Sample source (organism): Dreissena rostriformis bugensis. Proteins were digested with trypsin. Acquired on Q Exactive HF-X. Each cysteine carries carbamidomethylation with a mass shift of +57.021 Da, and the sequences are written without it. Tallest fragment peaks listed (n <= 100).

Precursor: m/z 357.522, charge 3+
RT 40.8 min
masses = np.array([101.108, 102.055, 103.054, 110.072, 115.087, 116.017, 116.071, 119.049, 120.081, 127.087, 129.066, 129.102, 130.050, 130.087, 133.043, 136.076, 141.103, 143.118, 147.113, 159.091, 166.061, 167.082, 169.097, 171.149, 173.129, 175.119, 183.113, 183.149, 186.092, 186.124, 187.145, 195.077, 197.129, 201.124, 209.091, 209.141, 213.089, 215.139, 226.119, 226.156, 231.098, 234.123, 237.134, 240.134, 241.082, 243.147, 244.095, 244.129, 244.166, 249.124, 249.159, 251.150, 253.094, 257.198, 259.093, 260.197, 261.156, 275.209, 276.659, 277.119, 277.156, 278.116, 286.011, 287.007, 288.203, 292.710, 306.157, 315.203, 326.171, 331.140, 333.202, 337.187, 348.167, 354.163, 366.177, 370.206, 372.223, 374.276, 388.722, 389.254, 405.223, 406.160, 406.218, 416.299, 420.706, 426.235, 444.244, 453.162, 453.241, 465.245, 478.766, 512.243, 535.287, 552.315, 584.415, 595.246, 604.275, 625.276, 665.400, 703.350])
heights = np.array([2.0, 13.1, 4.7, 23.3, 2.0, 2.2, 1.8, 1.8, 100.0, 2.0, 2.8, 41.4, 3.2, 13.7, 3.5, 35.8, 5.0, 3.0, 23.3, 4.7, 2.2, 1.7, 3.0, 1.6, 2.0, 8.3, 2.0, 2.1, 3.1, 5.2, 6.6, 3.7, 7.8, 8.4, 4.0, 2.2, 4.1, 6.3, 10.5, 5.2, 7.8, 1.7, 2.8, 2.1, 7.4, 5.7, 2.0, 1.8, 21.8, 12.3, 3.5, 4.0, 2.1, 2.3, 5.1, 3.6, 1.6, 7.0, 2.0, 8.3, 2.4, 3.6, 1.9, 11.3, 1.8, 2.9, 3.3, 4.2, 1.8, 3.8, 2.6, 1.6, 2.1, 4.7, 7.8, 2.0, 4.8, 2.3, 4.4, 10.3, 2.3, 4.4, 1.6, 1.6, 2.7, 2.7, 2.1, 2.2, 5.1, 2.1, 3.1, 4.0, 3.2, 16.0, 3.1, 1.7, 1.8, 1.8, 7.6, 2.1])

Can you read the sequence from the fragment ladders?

The precursor ion at m/z 357.522 carries charge 3+, so its neutral mass is 1069.544 Da.

y series, C-terminal residue first, counted from water plus a proton (19.018):
y1 147.113: +128.095 = K
y2 275.209: +128.096 = K
y3 389.254: +114.045 = N
y4 552.315: +163.061 = Y
y5 665.400: +113.085 = L/I
The last y ion falls 405.15 short of MH+, which corresponds to a gap (residues unknown)

b series, read from the N-terminus, beginning at a proton (1.007):
b2 277.119: +276.112 = maybe E + F; order not shown
b3 406.160: +129.041 = E

Result: (276.112 Da)ELYNKK, incomplete where a mass is shown. Read L as L or I.

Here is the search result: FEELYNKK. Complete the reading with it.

276.112: FE, 276.111 by calculation
Its calculated mass is 1069.544 Da, and the precursor gives 1069.544.

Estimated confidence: confident, 99%
Explained peaks:
101.11: K immonium
102.06: E immonium
120.08: F immonium
129.10: y1-H2O
130.09: y1-NH3
136.08: Y immonium
147.11: y1
231.10: int EE-CO
241.08: int EE-H2O
243.15: int NK
249.12: a2
249.16: int LY-CO
257.20: y2-H2O
259.09: int EE
275.21: y2
276.66: y4^2+
277.12: b2
277.16: int LY
278.12: int YN
333.20: y5^2+
372.22: y3-NH3
388.72: y6-H2O^2+
389.25: y3
406.16: b3
453.24: y7-H2O^2+
535.29: y4-NH3
552.32: y4
665.40: y5